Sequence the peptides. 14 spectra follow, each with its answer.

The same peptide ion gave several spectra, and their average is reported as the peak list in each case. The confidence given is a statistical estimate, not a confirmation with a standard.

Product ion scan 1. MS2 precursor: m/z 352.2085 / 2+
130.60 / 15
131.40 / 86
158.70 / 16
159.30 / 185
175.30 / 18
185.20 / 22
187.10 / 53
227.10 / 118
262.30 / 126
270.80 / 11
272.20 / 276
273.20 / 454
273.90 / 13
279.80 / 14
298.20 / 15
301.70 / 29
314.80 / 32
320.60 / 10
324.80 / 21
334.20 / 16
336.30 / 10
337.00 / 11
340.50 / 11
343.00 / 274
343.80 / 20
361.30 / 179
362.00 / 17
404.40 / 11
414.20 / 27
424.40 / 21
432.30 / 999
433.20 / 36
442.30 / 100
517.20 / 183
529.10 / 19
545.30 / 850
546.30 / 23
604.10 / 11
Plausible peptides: {"SAIAVSR": "secure"}
Calculated mass: 702.4024 Da
Bonds covered: 4 of 6
Ion assignments: 159.30 -> b2, 262.30 -> y2, 272.20 -> b3, 273.20 -> y5^2, 361.30 -> y3, 424.40 -> b5-H2O, 432.30 -> y4, 433.20 -> y4 isotope, 442.30 -> b5, 545.30 -> y5, 546.30 -> y5 isotope

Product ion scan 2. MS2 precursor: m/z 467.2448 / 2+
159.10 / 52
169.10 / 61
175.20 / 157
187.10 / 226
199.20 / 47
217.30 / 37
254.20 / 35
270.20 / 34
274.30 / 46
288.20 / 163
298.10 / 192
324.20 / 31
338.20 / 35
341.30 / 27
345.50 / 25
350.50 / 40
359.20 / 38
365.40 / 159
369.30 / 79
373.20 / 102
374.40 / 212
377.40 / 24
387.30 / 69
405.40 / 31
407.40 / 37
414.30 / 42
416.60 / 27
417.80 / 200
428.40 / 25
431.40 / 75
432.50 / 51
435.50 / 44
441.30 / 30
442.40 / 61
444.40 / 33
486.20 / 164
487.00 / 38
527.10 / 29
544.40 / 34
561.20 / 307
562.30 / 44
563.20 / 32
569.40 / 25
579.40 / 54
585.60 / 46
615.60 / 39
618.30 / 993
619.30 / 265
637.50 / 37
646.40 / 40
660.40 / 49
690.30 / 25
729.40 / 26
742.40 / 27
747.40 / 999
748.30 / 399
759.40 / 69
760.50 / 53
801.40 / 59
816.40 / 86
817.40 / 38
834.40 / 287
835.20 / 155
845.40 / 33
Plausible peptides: {"VSEGIC(cam)IR": "secure"}
Calculated mass: 932.4750 Da
Bonds covered: 7 of 7
Ion assignments: 159.10 -> a2, 169.10 -> b2-H2O, 175.20 -> y1, 187.10 -> b2, 270.20 -> y2-H2O, 288.20 -> y2 or a3, 298.10 -> b3-H2O, 365.40 -> y6-H2O^2, 373.20 -> b4, 374.40 -> y6^2, 417.80 -> y7^2, 486.20 -> b5, 561.20 -> y4, 562.30 -> y4 isotope, 618.30 -> y5, 619.30 -> y5 isotope, 646.40 -> b6, 729.40 -> y6-H2O, 747.40 -> y6, 748.30 -> y6 isotope, 759.40 -> b7, 816.40 -> y7-H2O, 834.40 -> y7

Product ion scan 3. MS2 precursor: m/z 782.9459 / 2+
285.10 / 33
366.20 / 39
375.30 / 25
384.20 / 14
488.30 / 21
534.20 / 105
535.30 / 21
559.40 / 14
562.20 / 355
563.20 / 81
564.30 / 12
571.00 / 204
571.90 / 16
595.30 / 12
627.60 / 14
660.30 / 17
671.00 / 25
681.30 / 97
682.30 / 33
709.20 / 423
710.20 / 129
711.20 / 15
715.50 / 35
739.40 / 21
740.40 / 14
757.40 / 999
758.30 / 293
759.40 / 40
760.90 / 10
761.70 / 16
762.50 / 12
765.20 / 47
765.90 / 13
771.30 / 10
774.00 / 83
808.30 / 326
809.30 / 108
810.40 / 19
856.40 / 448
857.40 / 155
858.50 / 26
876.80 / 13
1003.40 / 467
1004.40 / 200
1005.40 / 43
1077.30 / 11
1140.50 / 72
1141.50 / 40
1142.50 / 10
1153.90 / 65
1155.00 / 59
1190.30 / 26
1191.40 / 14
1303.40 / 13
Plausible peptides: {"Q(pyro)ISLHFVPTAILSR": "secure"}
Calculated mass: 1563.8773 Da
Bonds covered: 8 of 13
Ion assignments: 375.30 -> y3, 488.30 -> y4, 534.20 -> a5, 562.20 -> b5, 563.20 -> b5 isotope, 571.00 -> y10^2, 660.30 -> y6, 671.00 -> y12^2, 681.30 -> a6, 709.20 -> b6, 710.20 -> b6 isotope, 739.40 -> y7-H2O, 757.40 -> y7, 758.30 -> y7 isotope, 774.00 -> precursor-H2O^2, 808.30 -> b7, 809.30 -> b7 isotope, 856.40 -> y8, 857.40 -> y8 isotope, 1003.40 -> y9, 1004.40 -> y9 isotope, 1140.50 -> y10, 1141.50 -> y10 isotope

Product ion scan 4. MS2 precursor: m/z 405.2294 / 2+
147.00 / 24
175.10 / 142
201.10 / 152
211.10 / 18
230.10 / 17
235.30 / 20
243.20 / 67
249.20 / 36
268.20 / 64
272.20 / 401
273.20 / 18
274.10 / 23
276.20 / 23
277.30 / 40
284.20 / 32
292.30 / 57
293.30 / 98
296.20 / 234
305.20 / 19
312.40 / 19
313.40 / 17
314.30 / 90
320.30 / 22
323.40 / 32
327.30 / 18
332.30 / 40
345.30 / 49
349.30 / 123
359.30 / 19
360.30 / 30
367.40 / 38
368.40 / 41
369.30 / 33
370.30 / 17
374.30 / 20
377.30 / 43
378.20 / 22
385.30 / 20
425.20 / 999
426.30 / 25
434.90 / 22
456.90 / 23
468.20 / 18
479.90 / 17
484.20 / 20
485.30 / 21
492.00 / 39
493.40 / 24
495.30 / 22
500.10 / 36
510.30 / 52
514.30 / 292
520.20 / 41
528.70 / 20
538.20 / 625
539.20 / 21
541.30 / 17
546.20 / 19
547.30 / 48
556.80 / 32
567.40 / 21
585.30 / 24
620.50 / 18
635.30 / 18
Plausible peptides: {"Q(pyro)LAELPR": "secure"}
Calculated mass: 808.4443 Da
Bonds covered: 5 of 6
Ion assignments: 175.10 -> y1, 268.20 -> a3, 272.20 -> y2, 293.30 -> y5^2, 296.20 -> b3, 385.30 -> y3, 425.20 -> b4, 426.30 -> b4 isotope, 510.30 -> a5, 514.30 -> y4, 520.20 -> b5-H2O, 538.20 -> b5, 539.20 -> b5 isotope, 567.40 -> y5-H2O, 585.30 -> y5

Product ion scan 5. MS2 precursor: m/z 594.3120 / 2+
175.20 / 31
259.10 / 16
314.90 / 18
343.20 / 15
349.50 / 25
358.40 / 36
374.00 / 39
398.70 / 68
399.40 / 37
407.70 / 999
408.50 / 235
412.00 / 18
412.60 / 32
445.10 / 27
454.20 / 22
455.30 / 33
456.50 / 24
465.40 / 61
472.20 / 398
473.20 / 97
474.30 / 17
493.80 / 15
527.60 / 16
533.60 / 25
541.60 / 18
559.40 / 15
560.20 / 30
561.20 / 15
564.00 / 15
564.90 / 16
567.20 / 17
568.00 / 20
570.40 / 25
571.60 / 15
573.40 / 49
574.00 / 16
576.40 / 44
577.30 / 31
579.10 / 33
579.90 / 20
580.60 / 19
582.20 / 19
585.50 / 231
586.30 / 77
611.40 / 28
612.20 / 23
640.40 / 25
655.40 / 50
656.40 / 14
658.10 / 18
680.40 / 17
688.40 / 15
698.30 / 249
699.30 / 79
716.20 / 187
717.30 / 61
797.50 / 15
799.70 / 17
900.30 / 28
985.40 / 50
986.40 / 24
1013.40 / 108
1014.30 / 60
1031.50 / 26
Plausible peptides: {"Q(pyro)FDVSRPSLR": "secure"}
Calculated mass: 1186.6095 Da
Bonds covered: 5 of 9
Ion assignments: 374.00 -> b3, 407.70 -> y7^2, 445.10 -> a4, 454.20 -> y4-H2O, 472.20 -> y4, 560.20 -> b5, 561.20 -> b5 isotope, 585.50 -> precursor-H2O^2, 698.30 -> y6-NH3 or b6-H2O, 716.20 -> b6, 717.30 -> b6 isotope, 900.30 -> b8, 985.40 -> a9, 1013.40 -> b9, 1014.30 -> b9 isotope

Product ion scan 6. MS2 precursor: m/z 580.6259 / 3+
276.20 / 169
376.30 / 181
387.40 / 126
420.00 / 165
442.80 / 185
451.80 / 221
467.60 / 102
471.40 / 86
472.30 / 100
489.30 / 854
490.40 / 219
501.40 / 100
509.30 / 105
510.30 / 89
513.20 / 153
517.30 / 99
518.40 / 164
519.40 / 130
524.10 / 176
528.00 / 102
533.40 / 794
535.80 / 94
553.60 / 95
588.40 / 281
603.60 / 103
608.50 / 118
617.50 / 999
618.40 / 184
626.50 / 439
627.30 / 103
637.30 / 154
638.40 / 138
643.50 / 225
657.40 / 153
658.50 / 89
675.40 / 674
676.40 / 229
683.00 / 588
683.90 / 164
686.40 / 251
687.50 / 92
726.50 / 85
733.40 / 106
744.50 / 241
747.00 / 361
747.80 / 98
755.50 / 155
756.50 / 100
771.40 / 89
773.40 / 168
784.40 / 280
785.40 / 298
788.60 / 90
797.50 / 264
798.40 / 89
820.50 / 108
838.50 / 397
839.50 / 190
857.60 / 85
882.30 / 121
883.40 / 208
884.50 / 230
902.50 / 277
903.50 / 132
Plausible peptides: {"RM(ox)PGDLSEYSVIQTK": "secure"}
Calculated mass: 1738.8560 Da
Bonds covered: 9 of 14
Ion assignments: 276.20 -> a2, 376.30 -> y3, 387.40 -> b7^2, 420.00 -> y7^2, 451.80 -> b8^2, 472.30 -> y4-NH3, 489.30 -> y4, 490.40 -> y4 isotope, 528.00 -> y9^2, 533.40 -> b9^2, 588.40 -> y5, 617.50 -> b11-H2O^2, 626.50 -> b11^2, 657.40 -> y6-H2O, 675.40 -> y6, 676.40 -> y6 isotope, 683.00 -> b12^2, 686.40 -> b6, 687.50 -> b6 isotope, 747.00 -> b13^2, 773.40 -> b7, 797.50 -> b14^2, 838.50 -> y7, 839.50 -> y7 isotope, 902.50 -> b8, 903.50 -> b8 isotope

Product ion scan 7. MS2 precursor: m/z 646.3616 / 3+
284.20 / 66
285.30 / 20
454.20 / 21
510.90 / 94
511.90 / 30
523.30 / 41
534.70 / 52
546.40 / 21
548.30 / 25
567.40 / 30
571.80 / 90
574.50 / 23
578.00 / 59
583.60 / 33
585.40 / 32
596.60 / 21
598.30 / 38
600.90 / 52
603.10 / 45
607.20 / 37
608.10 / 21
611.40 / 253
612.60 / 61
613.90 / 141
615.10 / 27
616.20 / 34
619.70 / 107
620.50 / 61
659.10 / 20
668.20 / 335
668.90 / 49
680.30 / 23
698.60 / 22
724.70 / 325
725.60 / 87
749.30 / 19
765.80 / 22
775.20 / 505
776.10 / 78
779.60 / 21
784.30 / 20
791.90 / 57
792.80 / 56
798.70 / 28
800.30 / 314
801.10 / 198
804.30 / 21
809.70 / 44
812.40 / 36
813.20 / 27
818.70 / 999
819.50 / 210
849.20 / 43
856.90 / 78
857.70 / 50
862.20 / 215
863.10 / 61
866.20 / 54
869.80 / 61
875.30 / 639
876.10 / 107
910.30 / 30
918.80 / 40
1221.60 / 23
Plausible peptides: {"TSLSTLLPAAIATQHDGLK": "secure"}
Calculated mass: 1936.0629 Da
Bonds covered: 6 of 18
Ion assignments: 284.20 -> b3-H2O, 585.40 -> b6-H2O, 611.40 -> y12^2, 668.20 -> y13^2, 680.30 -> y6-NH3, 724.70 -> y14^2, 775.20 -> y15^2, 818.70 -> y16^2, 875.30 -> y17^2, 1221.60 -> y12

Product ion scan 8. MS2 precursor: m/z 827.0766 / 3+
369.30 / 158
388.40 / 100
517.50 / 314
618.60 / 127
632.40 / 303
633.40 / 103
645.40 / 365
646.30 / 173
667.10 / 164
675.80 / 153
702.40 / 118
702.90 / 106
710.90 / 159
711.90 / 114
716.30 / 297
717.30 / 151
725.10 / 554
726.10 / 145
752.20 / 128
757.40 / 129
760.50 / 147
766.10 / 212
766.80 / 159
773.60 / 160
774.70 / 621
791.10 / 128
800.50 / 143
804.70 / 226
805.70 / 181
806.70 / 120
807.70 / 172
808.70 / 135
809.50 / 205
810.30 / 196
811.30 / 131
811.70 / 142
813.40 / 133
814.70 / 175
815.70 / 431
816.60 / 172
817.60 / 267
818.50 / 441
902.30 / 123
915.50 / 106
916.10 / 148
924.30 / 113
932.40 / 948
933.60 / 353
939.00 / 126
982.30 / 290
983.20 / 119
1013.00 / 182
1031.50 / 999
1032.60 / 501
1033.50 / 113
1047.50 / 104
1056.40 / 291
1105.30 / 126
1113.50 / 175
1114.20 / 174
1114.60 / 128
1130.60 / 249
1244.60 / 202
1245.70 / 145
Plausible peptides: {"RPDYIKEFWNVVNWDEAAAR": "secure"}
Calculated mass: 2478.2080 Da
Bonds covered: 11 of 19
Ion assignments: 369.30 -> b3, 388.40 -> y4, 517.50 -> y5, 618.60 -> b9^2, 632.40 -> y6, 633.40 -> y6 isotope, 645.40 -> b5, 646.30 -> b5 isotope, 725.10 -> b11^2, 773.60 -> b6, 774.70 -> b12^2, 800.50 -> y7-H2O, 818.50 -> y7, 915.50 -> y8-NH3 or b14-H2O^2, 932.40 -> y8, 933.60 -> y8 isotope, 982.30 -> b15^2, 1031.50 -> y9, 1032.60 -> y9 isotope, 1056.40 -> y17^2, 1113.50 -> y18^2 or y10-NH3, 1130.60 -> y10, 1244.60 -> y11, 1245.70 -> y11 isotope

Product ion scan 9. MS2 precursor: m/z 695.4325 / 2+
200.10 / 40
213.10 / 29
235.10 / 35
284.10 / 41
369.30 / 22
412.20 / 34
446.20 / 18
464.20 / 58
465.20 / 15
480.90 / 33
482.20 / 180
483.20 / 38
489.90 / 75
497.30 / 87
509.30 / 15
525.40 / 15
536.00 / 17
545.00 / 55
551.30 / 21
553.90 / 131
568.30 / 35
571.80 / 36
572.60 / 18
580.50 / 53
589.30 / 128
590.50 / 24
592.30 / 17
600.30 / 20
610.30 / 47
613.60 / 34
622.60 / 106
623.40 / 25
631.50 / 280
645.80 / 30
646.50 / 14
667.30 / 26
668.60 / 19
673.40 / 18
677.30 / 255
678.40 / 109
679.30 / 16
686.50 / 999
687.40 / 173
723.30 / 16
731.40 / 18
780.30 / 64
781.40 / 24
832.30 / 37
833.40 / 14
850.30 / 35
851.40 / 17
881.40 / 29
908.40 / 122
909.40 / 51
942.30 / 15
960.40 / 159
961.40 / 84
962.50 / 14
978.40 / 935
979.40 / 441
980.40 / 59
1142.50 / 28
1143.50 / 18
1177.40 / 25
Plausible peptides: {"VLAKPGTIKPHTK": "secure"}
Calculated mass: 1388.8504 Da
Bonds covered: 10 of 12
Ion assignments: 213.10 -> b2, 284.10 -> b3, 412.20 -> b4, 464.20 -> y4-H2O, 482.20 -> y4, 483.20 -> y4 isotope, 489.90 -> y9^2, 553.90 -> y10^2, 589.30 -> y11^2, 610.30 -> y5, 622.60 -> b12^2, 645.80 -> y12^2, 667.30 -> b7, 686.50 -> precursor-H2O^2, 780.30 -> b8, 781.40 -> b8 isotope, 881.40 -> y8, 908.40 -> b9, 909.40 -> b9 isotope, 960.40 -> y9-H2O, 961.40 -> y9-H2O isotope, 978.40 -> y9, 979.40 -> y9 isotope, 1142.50 -> b11, 1143.50 -> b11 isotope

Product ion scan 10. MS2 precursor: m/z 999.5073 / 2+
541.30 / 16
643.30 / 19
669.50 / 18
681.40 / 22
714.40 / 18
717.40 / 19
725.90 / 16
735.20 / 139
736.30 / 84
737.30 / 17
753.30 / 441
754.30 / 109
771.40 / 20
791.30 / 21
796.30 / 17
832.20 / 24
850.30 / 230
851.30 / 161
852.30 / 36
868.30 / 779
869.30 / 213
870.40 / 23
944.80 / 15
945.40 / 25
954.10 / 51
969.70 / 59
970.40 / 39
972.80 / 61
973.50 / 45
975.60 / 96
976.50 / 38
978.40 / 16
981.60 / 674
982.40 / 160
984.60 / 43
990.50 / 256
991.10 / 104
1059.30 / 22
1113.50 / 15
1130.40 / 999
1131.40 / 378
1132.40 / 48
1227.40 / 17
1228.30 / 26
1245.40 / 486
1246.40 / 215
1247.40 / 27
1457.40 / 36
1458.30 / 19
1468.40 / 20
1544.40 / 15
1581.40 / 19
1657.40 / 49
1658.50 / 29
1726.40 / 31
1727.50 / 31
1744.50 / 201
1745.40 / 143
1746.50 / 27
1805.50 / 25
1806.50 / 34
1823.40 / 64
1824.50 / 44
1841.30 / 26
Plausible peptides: {"RPSLSPDDAGC(cam)QALLIER": "secure"}
Calculated mass: 1997.0000 Da
Bonds covered: 8 of 17
Ion assignments: 643.30 -> y5, 735.20 -> b7-H2O, 753.30 -> b7, 754.30 -> b7 isotope, 791.30 -> b15^2, 850.30 -> b8-H2O, 868.30 -> b8, 869.30 -> b8 isotope, 990.50 -> precursor-H2O^2, 1059.30 -> y9, 1130.40 -> y10, 1131.40 -> y10 isotope, 1227.40 -> y11-H2O, 1228.30 -> y11-NH3, 1245.40 -> y11, 1246.40 -> y11 isotope, 1457.40 -> y13, 1458.30 -> y13 isotope, 1468.40 -> b14, 1744.50 -> y16, 1745.40 -> y16 isotope, 1805.50 -> b17-H2O

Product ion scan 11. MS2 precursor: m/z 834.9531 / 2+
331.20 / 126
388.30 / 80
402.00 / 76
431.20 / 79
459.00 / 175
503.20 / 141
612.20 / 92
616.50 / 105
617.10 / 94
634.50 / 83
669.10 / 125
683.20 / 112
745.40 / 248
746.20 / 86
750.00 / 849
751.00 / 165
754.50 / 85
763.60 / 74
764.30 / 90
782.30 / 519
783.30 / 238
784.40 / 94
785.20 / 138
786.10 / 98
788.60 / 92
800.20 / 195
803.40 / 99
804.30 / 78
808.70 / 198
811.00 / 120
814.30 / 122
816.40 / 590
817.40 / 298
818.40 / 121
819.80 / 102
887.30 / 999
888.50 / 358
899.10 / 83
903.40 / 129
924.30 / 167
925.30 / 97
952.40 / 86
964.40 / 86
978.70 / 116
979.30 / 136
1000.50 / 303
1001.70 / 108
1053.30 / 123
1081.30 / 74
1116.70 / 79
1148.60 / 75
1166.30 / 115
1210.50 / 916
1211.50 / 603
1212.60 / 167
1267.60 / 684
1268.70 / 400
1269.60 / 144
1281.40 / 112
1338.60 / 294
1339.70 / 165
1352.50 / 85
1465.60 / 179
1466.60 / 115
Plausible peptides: {"VAC(cam)AGPLLAAELDALGK": "secure"}
Calculated mass: 1667.8916 Da
Bonds covered: 14 of 16
Ion assignments: 331.20 -> b3, 388.30 -> y4, 402.00 -> b4, 431.20 -> a5, 459.00 -> b5, 503.20 -> y5, 634.50 -> y13^2, 669.10 -> b7, 745.40 -> y7, 750.00 -> y15^2, 764.30 -> b8-H2O, 782.30 -> b8, 783.30 -> b8 isotope, 785.20 -> y16^2, 816.40 -> y8, 817.40 -> y8 isotope, 887.30 -> y9, 924.30 -> b10, 925.30 -> b10 isotope, 1000.50 -> y10, 1053.30 -> b11, 1148.60 -> b12-H2O, 1166.30 -> b12, 1210.50 -> y12, 1211.50 -> y12 isotope, 1267.60 -> y13, 1268.70 -> y13 isotope, 1281.40 -> b13, 1338.60 -> y14, 1339.70 -> y14 isotope, 1352.50 -> b14, 1465.60 -> b15, 1466.60 -> b15 isotope

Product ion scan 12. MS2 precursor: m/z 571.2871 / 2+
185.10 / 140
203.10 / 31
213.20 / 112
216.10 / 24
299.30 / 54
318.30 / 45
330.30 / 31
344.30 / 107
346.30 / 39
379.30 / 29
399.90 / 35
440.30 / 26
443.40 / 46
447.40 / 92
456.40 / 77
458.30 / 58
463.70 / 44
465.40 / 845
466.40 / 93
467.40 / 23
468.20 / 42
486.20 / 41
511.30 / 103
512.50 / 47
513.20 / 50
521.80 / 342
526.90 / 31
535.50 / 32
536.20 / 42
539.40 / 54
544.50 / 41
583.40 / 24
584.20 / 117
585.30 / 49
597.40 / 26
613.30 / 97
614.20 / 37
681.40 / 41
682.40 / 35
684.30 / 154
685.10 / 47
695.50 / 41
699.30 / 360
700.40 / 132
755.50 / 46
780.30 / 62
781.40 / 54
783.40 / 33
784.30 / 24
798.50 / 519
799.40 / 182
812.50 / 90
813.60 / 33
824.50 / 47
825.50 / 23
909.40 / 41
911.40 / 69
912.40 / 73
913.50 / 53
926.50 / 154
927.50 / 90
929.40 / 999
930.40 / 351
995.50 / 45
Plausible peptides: {"VIMVDHEGNK": "secure"}
Calculated mass: 1140.5597 Da
Bonds covered: 8 of 9
Ion assignments: 185.10 -> a2, 213.20 -> b2, 318.30 -> y3, 344.30 -> b3, 443.40 -> b4, 447.40 -> y4, 465.40 -> y8^2, 521.80 -> y9^2, 584.20 -> y5, 585.30 -> y5 isotope, 681.40 -> y6-H2O, 695.50 -> b6, 699.30 -> y6, 700.40 -> y6 isotope, 780.30 -> y7-H2O, 798.50 -> y7, 799.40 -> y7 isotope, 824.50 -> b7, 825.50 -> b7 isotope, 911.40 -> y8-H2O, 912.40 -> y8-NH3, 913.50 -> y8-NH3 isotope, 929.40 -> y8, 930.40 -> y8 isotope, 995.50 -> b9

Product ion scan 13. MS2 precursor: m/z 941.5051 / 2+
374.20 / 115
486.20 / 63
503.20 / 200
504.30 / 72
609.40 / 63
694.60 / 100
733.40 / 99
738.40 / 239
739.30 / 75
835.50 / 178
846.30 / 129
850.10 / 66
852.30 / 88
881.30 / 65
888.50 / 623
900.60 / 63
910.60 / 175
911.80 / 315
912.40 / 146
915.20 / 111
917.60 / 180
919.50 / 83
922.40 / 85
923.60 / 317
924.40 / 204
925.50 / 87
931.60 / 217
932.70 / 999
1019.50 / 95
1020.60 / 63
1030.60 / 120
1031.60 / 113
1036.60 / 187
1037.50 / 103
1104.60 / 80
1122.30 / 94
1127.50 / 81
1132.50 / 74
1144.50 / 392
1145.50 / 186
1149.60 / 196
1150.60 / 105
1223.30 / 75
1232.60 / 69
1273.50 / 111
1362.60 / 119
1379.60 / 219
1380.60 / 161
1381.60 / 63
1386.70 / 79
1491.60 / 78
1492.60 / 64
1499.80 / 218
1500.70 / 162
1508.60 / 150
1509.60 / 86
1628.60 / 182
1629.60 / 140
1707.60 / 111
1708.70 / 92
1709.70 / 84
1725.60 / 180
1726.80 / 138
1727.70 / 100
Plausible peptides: {"RPELLENLALTEEQAR": "secure"}
Calculated mass: 1880.9956 Da
Bonds covered: 12 of 15
Ion assignments: 374.20 -> y3, 486.20 -> y4-NH3, 503.20 -> y4, 504.30 -> y4 isotope, 609.40 -> b5, 733.40 -> y6, 738.40 -> b6, 739.30 -> b6 isotope, 835.50 -> b7-NH3, 846.30 -> y7, 852.30 -> b7, 917.60 -> y8, 932.70 -> precursor-H2O^2, 1019.50 -> b9-NH3, 1020.60 -> b9-NH3 isotope, 1030.60 -> y9, 1036.60 -> b9, 1037.50 -> b9 isotope, 1127.50 -> y10-NH3, 1132.50 -> b10-NH3, 1144.50 -> y10, 1145.50 -> y10 isotope, 1149.60 -> b10, 1150.60 -> b10 isotope, 1232.60 -> b11-H2O, 1273.50 -> y11, 1362.60 -> b12-NH3, 1379.60 -> b12, 1380.60 -> b12 isotope, 1386.70 -> y12, 1491.60 -> b13-NH3, 1492.60 -> b13-NH3 isotope, 1499.80 -> y13, 1500.70 -> y13 isotope, 1508.60 -> b13, 1509.60 -> b13 isotope, 1628.60 -> y14, 1629.60 -> y14 isotope, 1725.60 -> y15

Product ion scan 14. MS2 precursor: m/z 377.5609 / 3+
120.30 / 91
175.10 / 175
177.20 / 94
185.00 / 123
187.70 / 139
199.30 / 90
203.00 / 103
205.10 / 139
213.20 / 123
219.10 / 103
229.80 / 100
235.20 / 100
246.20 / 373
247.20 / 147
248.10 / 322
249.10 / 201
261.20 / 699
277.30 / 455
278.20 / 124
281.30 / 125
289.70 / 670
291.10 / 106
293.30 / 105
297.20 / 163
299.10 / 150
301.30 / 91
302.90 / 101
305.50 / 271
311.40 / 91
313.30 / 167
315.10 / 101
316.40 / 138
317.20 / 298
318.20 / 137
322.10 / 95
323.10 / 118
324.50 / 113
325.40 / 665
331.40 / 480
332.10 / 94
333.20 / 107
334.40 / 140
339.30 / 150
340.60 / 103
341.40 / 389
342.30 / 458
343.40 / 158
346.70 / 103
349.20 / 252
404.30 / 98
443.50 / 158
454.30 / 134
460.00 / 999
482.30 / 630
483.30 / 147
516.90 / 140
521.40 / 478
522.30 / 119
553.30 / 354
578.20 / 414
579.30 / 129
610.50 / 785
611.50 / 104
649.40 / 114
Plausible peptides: {"VLLGVAGFQAR": "secure"}
Calculated mass: 1129.6608 Da
Bonds covered: 6 of 10
Ion assignments: 175.10 -> y1, 213.20 -> b2, 246.20 -> y2, 261.20 -> y4^2, 277.30 -> b6^2, 289.70 -> y5^2, 325.40 -> y6^2, 443.50 -> b9^2, 460.00 -> y9^2, 482.30 -> b5, 483.30 -> b5 isotope, 521.40 -> y4, 522.30 -> y4 isotope, 553.30 -> b6, 578.20 -> y5, 579.30 -> y5 isotope, 610.50 -> b7, 611.50 -> b7 isotope, 649.40 -> y6

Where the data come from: Organism(s): Escherichia coli. Fragmentation used: CID. MS2 resolution: low (0.5 m/z tolerance).